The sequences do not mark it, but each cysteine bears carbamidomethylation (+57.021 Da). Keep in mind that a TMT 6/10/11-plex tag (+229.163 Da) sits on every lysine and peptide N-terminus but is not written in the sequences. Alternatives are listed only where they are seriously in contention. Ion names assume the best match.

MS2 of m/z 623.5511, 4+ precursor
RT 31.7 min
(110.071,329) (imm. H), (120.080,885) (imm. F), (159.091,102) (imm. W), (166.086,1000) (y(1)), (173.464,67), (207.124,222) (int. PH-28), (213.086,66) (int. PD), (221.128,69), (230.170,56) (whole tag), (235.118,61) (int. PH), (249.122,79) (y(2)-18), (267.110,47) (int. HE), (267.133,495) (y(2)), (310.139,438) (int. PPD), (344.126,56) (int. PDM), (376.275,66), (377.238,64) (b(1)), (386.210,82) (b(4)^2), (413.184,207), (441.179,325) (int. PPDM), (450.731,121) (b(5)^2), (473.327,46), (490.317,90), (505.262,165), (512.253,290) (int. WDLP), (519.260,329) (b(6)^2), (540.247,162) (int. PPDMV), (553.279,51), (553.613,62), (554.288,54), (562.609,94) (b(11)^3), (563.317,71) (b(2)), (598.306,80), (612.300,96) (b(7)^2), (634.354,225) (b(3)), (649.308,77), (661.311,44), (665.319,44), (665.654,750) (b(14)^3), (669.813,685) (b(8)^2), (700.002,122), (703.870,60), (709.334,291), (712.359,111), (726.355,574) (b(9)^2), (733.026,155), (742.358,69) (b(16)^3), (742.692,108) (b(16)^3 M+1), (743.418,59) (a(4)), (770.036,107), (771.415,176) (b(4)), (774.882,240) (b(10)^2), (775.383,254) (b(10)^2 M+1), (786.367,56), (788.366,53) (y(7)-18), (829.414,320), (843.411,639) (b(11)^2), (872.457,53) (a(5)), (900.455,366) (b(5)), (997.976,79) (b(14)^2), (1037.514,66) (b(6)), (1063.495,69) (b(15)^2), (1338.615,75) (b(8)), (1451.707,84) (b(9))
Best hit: FWAHEHWDLPHPPDMVTF 99%
PTMs: only the fixed ones
Elemental formula: C117[13C]4H160N27[15N]O28S
Monoisotopic mass: 2490.1782 Da
Explained intensity: 81%
Cleavages seen: 15 of 17
Species: Chaetomium thermophilum
Measured neutral mass: 2490.175 Da
Stretches of unproven order: P12-D14

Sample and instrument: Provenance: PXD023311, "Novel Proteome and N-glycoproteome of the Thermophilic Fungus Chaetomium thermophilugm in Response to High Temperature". organism=Thermochaetoides thermophila. Sample details: strain: CGMCC 3.17990; material: mycelium; medium: CCM medium; time: 3 days growth; temperature: 30, 50 and 55 °C mixed in one TMT set; fraction: 5. Digest: trypsin. Run on Q Exactive Plus, fragmented with HCD.